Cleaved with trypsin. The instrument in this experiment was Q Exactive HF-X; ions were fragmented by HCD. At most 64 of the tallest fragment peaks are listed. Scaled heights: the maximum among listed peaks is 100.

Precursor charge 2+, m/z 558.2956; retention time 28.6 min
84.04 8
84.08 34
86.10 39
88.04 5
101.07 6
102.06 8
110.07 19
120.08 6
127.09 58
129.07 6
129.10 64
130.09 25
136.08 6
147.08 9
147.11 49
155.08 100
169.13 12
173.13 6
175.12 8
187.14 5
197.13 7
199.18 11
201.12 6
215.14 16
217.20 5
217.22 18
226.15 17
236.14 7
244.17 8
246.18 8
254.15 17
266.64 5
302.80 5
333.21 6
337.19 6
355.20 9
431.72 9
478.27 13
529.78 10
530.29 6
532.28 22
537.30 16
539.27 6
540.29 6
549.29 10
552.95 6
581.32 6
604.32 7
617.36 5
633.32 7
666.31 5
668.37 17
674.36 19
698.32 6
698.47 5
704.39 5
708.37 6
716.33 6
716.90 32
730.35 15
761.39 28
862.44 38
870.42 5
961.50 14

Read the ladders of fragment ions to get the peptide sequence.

At charge 2+, a precursor m/z of 558.2956 gives a neutral mass of 1114.577 Da.

For the y series, read from the C-terminus and start from water plus a proton (19.018):
y1 147.11: +128.09 = K
y2 246.18: +99.07 = V
y3 333.21: +87.03 = S
y5 537.30: +204.09 = a gap that could be F + G
y6 674.36: +137.06 = H
y7 761.39: +87.03 = S
y8 862.44: +101.05 = T
y9 961.50: +99.06 = V
MH+ - last y ion: 154.08 = a gap that could be G + P

b ladder, read from the N-terminal end, beginning with a proton (1.007):
b2 155.08: +154.07 = a gap that could be G + P
b3 254.15: +99.07 = V
b4 355.20: +101.05 = T

What the steps support is <gap 154.07>VTSH<gap 204.09>SVK; they leave the rest open.

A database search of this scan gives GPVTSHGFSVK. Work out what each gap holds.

154.07: GP, 154.074 by calculation
204.09: GF, 204.090 by calculation
Whole peptide: calculated 1114.577 Da, measured 1114.577.

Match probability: 0.99
Interpreted peaks: imm(K-NH3) = 84.08, imm(H) = 110.07, imm(F) = 120.08, a2 = 127.09, y1-H2O = 129.10, y1-NH3 = 130.09, y1 = 147.11, b2 = 155.08, int(PV-CO) = 169.13, int(VT-CO) = 173.13, int(PV) = 197.13, int(VT) = 201.12, a3 = 226.15, b3-H2O = 236.14, y2 = 246.18, b3 = 254.15, y3 = 333.21, b4-H2O = 337.19, b4 = 355.20, y8++ = 431.72, y10++ = 529.78, y5 = 537.30, prec-H2O++ = 549.29, y6 = 674.36, y7 = 761.39, y8 = 862.44, y9 = 961.50